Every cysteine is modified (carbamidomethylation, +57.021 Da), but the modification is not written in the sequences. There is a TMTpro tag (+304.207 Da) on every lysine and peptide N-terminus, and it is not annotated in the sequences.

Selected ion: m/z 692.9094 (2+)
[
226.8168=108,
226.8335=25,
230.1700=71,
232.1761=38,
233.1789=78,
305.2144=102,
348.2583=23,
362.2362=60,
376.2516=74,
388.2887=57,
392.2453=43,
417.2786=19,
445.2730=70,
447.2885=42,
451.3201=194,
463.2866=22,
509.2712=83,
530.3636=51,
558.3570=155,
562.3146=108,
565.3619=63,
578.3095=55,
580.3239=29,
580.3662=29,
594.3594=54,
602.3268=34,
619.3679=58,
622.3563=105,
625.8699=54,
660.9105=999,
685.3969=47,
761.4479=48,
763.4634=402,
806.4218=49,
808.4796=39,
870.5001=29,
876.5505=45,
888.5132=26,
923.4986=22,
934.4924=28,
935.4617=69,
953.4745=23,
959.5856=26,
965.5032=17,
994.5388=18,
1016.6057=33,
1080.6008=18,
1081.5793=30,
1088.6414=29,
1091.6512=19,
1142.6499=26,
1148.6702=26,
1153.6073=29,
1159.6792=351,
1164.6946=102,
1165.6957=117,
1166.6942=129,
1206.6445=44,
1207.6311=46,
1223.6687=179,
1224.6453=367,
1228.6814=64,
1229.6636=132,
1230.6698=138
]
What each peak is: 451.3201 y1+ | 565.3619 y2+ | 763.4634 y4+ | 876.5505 y5+ | 362.2362 b1+ | 509.2712 b2+ | 622.3563 b3+ | 934.4924 b6+ | 959.5856 y6-CH4SO+ | 445.2730 b2-CH4SO+ | 558.3570 b3-CH4SO+ | 870.5001 b6-CH4SO+ | 594.3594 a3+ | 660.9105 p-CH4SO++ | 305.2144 tag ion
Best candidate: GM[Oxidation]LPTNK
Estimated confidence: firm, 99%
Could also be: none in contention
Modifications: oxidation on M2
Chemical formula: C48[13C]14H107N11[15N]4O17S
Precursor mass error: +0.1 ppm
Bond coverage: 5 of 6
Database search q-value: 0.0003
Taxon: Bdellovibrio bacteriovorus
Neutral mass: 1383.804 Da
Residues the ladder does not order: P4-T5
Looks chimeric with: SADDLEK, charge 2, m/z 693.39; its peaks: 463.2866 b2+ | 578.3095 b3+ | 580.3662 y2+ | 806.4218 b5+ | 808.4796 y4+ | 923.4986 y5+ | 935.4617 b6+ | 994.5388 y6+

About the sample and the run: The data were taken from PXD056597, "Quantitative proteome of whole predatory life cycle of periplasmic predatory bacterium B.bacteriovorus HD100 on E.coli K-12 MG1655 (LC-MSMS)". Organism: Bdellovibrio bacteriovorus HD100. Protease: trypsin. Spectra were acquired on Orbitrap Fusion Lumos.